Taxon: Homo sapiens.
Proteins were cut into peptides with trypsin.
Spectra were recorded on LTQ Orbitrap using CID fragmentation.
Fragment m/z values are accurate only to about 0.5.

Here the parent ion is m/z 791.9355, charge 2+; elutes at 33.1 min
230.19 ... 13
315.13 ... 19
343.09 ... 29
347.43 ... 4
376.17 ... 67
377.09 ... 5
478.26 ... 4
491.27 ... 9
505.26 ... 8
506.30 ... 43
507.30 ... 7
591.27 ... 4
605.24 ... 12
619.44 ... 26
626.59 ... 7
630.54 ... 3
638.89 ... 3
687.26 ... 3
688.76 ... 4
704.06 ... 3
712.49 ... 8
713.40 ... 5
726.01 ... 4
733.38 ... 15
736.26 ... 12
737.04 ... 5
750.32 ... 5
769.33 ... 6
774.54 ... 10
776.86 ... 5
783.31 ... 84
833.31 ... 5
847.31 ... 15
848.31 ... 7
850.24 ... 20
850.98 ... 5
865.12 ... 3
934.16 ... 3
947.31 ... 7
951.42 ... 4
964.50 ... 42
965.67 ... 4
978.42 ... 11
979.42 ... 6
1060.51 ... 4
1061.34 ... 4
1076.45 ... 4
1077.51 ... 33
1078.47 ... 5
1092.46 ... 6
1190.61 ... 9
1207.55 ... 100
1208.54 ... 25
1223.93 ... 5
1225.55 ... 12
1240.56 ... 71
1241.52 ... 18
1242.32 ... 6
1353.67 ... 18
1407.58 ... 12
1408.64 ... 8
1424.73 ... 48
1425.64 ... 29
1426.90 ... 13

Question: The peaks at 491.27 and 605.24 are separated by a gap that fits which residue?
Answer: Here the gap is 113.97, a match for asparagine (N) with its residue mass of 114.04.

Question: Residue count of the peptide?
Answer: It has 9 residues.

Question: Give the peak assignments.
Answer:
376.17: y1 +K(+229.16)
491.27: y2 +D
605.24: y3 +N
736.26: y4 +M
850.24: y5 +N
964.50: y6 +N
1077.51: y7 +I
1240.56: y8 +Y
343.09: b1 +(+229.16)-I
506.30: b2 +Y
619.44: b3 +I
733.38: b4 +N
847.31: b5 +N
978.42: b6 +M
1092.46: b7 +N
1207.55: b8 +D
833.31: y5-NH3
947.31: y6-NH3
1060.51: y7-NH3
315.13: a1
478.26: a2
591.27: a3
783.31: prec-H2O^2+
377.09: y1 13C
507.30: b2 13C
848.31: b5 13C
965.67: y6 13C
979.42: b6 13C
1078.47: y7 13C
1208.54: b8 13C
1241.52: y8 13C

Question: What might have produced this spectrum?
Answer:
1) (+229.16)-IYINNMNDK(+229.16) (confidence 99%)

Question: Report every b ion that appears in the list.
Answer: b1, b2, b3, b4, b5, b6, b7 and b8.

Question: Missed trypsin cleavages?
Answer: None were missed.

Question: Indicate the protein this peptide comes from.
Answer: U2 small nuclear ribonucleoprotein B'' (SNRPB2, P08579), residues 9 to 17.